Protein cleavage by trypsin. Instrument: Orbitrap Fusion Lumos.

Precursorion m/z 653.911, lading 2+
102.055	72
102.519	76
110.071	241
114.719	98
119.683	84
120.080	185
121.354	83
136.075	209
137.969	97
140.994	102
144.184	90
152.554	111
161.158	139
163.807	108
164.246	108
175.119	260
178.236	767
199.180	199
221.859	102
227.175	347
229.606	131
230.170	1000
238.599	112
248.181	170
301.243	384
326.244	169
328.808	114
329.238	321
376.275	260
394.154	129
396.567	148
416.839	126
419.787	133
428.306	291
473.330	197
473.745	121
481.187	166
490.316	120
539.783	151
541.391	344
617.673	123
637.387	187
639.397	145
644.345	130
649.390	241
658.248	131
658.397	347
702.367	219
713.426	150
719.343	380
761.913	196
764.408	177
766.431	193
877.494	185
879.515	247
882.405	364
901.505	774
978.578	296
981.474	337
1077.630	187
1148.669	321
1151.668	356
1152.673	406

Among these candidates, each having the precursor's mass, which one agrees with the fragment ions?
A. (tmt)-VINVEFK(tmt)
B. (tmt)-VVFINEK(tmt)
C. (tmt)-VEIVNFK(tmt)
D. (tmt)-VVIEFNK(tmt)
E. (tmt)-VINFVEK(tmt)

D. Matched b and y ion counts: 3 for A, 5 for B, 4 for C, 9 for D and 3 for E.

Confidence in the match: 99%
Labelled peaks: imm(E) 102.055, imm(F) 120.080, cleaved tag 230.170, a1 301.243, b1 329.238, y1 376.275, b2 428.306, y2 490.316, b3 541.391, y3 637.387, y4 766.431, y5 879.515, y6 978.578